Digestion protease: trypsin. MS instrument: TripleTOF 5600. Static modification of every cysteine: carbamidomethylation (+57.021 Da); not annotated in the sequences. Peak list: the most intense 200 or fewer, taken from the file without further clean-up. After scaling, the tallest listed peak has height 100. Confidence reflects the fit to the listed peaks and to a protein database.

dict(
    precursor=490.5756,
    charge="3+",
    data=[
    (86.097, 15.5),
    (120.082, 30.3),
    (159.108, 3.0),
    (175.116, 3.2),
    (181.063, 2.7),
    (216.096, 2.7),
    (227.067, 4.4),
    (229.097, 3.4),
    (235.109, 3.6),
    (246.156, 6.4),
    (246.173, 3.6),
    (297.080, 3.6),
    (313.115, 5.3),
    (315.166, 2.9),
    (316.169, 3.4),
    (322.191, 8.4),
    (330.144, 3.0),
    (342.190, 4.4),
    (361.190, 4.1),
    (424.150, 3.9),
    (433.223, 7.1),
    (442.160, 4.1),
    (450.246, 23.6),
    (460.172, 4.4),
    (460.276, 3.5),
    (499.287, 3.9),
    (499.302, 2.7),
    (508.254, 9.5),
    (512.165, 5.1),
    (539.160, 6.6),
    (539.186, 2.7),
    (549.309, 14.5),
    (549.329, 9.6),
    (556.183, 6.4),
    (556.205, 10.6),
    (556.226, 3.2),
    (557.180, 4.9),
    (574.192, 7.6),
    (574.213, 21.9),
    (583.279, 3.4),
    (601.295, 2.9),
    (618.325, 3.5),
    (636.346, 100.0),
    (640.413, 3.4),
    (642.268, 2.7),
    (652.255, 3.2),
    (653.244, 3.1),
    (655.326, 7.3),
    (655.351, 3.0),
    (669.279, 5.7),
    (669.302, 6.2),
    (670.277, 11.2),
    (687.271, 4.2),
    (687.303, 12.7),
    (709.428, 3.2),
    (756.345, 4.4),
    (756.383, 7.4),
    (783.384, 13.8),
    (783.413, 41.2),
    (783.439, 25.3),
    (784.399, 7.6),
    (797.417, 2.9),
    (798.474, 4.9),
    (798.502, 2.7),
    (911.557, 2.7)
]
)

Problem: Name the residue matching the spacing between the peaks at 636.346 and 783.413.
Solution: A gap of 147.067 fits phenylalanine (F), residue mass 147.068.

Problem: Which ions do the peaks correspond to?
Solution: 175.116 -> y1 +R, 322.191 -> y2 +F, 450.246 -> y3 +Q, 549.309 -> y4 +V, 636.346 -> y5 +S, 783.413 -> y6 +F, 460.172 -> b4, 574.213 -> b5 +N, 687.303 -> b6 +L, 433.223 -> y3-NH3, 618.325 -> y5-H2O, 227.067 -> b2-H2O, 442.160 -> b4-H2O, 556.205 -> b5-H2O, 669.279 -> b6-H2O, 670.277 -> b6-NH3, 216.096 -> int(TN), 235.109 -> int(FS), 315.166 -> int(SVQ), 86.097 -> imm(L/I), 120.082 -> imm(F)

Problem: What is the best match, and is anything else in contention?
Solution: EDTNNLFSVQFR (confident)

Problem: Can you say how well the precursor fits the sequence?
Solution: With a calculated m/z of 490.5722, the error comes to +7.0 ppm.

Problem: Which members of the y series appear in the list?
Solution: y1, y2, y3, y4, y5 and y6.